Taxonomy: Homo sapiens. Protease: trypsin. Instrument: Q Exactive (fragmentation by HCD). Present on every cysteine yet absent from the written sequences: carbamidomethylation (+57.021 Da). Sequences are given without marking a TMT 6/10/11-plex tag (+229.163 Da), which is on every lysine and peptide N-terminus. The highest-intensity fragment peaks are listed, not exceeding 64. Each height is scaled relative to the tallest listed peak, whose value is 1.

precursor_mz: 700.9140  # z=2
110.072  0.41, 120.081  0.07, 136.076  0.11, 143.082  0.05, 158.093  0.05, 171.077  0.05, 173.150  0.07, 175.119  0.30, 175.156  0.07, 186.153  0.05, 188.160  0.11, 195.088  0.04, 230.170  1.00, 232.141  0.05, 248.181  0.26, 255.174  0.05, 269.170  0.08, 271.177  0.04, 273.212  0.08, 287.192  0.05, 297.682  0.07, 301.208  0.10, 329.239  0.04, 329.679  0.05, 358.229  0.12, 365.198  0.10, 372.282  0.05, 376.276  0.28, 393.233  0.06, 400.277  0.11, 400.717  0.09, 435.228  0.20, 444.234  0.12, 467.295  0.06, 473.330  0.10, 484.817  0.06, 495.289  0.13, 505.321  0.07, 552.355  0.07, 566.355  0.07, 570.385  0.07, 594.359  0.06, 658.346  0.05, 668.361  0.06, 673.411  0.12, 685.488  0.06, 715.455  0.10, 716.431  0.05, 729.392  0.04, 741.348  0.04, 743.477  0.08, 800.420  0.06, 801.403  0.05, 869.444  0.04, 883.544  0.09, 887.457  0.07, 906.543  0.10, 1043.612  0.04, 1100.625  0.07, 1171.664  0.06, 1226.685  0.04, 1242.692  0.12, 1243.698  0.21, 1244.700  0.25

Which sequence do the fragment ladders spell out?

The precursor at m/z 700.9140 with charge 2+ has a neutral mass of 1399.813 Da.

For the y series, read from the C-terminus and start from water plus a proton (19.018):
y1 175.119: +156.101 = R
y? 743.477: +568.358 = a gap, left open
y? 906.543: +163.066 = Y
y? 1100.625: +194.082 = a gap that could be G + H
Final y -> MH+: 300.20 = A with the terminal +229.16

b ladder, read from the N-terminal end, beginning with a proton (1.007):
b1 301.208: +300.201 = A with the terminal +229.16
b2 358.229: +57.021 = G
b3 495.289: +137.060 = H
b4 658.346: +163.057 = Y
b5 729.392: +71.046 = A
b6 800.420: +71.028 = A
b7 887.457: +87.037 = S

Between the cleavages of b 887.457 and y 175.119, by the precursor mass: 339.25 = a gap, left open

Putting the steps together: AGHYAAS[339.25 Da]R. This is not a full sequence.

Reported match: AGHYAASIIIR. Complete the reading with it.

339.25: III, 339.252 by calculation
Calculated mass 1399.814 Da; observed 1399.813 Da.

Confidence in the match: confident, 99%
Matched peaks: 110.072 [imm. H] | 136.076 [imm. Y] | 158.093 [y(1)-NH3] | 175.119 [y(1)] | 230.170 [cleaved tag] | 271.177 [y(2)-NH3] | 273.212 [a(1)] | 301.208 [b(1)] | 358.229 [b(2)] | 365.198 [b(5)^2] | 400.717 [b(6)^2] | 435.228 [b(7)-H2O^2] | 444.234 [b(7)^2] | 467.295 [a(3)] | 495.289 [b(3)] | 658.346 [b(4)] | 729.392 [b(5)] | 743.477 [y(7)] | 800.420 [b(6)] | 869.444 [b(7)-H2O] | 887.457 [b(7)] | 906.543 [y(8)] | 1100.625 [y(10)]